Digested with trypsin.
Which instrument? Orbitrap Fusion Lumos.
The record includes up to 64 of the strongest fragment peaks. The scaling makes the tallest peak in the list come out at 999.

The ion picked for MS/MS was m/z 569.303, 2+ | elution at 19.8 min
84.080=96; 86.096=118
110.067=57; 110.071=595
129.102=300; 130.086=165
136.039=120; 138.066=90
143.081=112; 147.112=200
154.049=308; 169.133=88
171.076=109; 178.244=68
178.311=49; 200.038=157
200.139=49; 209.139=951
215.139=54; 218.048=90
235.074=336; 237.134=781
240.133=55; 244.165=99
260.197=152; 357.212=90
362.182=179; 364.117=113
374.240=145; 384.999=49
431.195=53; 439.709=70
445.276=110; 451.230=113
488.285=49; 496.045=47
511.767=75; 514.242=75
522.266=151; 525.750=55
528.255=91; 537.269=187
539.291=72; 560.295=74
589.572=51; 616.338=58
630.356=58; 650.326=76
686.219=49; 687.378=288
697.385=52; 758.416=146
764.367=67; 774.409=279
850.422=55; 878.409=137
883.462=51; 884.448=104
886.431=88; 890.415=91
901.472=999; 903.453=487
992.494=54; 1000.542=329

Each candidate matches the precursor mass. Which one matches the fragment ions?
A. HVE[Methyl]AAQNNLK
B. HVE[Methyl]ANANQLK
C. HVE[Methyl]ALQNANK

Answer: A
b and y ions that find a matching peak: 16 for A, 10 for B and 7 for C.

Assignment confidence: highly likely, 90%
Assignments:
84.08 imm(K-NH3)
86.10 imm(L/I)
110.07 imm(H)
129.10 y1-H2O
130.09 y1-NH3
143.08 internal AA
147.11 y1
209.14 a2
237.13 b2
260.20 y2
357.21 y3-NH3
362.18 b3-H2O
374.24 y3
431.20 b8-NH3++
439.71 b8++
451.23 b4
488.29 y4
522.27 b5
560.30 p-H2O++
616.34 y5
650.33 b6
687.38 y6
758.42 y7
764.37 b7
878.41 b8
883.46 y8-H2O
884.45 y8-NH3
901.47 y8
1000.54 y9